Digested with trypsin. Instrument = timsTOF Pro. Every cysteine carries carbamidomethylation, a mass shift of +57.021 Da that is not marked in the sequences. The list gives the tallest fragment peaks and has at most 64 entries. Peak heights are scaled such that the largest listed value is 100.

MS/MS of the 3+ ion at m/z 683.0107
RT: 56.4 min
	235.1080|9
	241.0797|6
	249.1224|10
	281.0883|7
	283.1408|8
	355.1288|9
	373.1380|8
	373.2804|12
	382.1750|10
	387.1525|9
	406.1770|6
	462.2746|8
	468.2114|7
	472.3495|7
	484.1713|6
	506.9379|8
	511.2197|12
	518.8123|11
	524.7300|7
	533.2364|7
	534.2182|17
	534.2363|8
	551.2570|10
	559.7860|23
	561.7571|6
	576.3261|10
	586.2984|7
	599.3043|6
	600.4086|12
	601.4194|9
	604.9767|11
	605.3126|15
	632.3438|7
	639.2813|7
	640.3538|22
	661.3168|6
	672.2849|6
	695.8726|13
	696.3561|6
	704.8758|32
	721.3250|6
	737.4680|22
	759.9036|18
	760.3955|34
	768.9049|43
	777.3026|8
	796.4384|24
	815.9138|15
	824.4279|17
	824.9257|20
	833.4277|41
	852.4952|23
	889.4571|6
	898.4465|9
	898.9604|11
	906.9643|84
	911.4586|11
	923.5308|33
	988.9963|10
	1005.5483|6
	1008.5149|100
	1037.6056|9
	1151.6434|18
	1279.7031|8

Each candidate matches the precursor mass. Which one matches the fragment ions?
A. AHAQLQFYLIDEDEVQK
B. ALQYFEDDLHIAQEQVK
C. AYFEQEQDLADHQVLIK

Option: C; peptide: AYFEQEQDLADHQVLIK.

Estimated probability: 99%
Peak labels: {"b2": 235.1080, "int EQD": 373.1380, "y3": 373.2804, "b3": 382.1750, "int EQE": 387.1525, "y8++": 462.2746, "y4": 472.3495, "b4": 511.2197, "y9++": 518.8123, "int FEQE": 534.2182, "y10++": 576.3261, "y5": 600.4086, "y15+++": 604.9767, "y15+++ 13C": 605.3126, "b5": 639.2813, "y11++": 640.3538, "y12-H2O++": 695.8726, "y12-NH3++": 696.3561, "y12++": 704.8758, "y6": 737.4680, "y13-H2O++": 759.9036, "y13-NH3++": 760.3955, "y13++": 768.9049, "y14-H2O++": 824.4279, "y14-H2O++ 13C": 824.9257, "y14++": 833.4277, "y7": 852.4952, "y15-NH3++": 898.4465, "y15++": 906.9643, "y8": 923.5308, "y10": 1151.6434, "y11": 1279.7031}
Probably mixed in: DNQPDIPTFYR [z=2] - y4 586.2984, y6 796.4384, y7 911.4586, y8 1008.5149